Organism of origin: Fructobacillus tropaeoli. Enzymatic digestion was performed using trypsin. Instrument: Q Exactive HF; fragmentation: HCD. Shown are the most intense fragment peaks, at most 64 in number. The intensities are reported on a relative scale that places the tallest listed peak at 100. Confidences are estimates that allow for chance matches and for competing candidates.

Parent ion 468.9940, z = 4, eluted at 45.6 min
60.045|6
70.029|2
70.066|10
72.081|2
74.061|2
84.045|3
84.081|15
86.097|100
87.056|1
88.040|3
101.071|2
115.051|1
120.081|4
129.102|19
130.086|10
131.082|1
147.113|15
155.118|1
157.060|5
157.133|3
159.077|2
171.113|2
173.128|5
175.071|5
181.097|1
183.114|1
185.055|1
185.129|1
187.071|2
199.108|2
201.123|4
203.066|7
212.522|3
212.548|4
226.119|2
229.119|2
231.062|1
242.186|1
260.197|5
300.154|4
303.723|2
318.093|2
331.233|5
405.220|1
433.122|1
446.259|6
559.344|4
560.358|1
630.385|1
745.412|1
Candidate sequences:
- LSDDDKKPTQDALDALK	confident
Mods: none
Precursor error: -0.4 ppm
Share of listed intensity explained: 89%
Cleavages seen: 8 of 16
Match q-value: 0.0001
Protein: Chaperone protein DnaK (dnaK, A0ABN9YJH5)
Protein positions: 528-544
Order not fixed by the main ion series: L1-S2, D3-Q10
Ion assignments:
L/I immonium	86.097
y(1)-H2O	129.102
K-NH3 immonium	84.081
y(1)	147.113
P immonium	70.066
y(1)-NH3	130.086
internal SD	203.066
y(4)	446.259
S immonium	60.045
y(3)	331.233
y(2)	260.197
internal SD-CO	175.071
a(2)	173.128
b(2)	201.123
y(5)	559.344
internal DAL	300.154
D immonium	88.040
internal AL-CO	157.133
Q-NH3 immonium	84.045
internal SDD	318.093
internal LD	229.119
Q immonium	101.071
internal DA	187.071
internal DA-CO	159.077
internal PT-CO	171.113
internal PT	199.108
y(1)^2	74.061
y(6)	630.385
internal AL	185.129
internal SDDD	433.122
internal SD-H2O	185.055
y(7)	745.412
b(2)-H2O	183.114
y(2)-H2O	242.186
internal DD	231.062
internal PT-H2O	181.097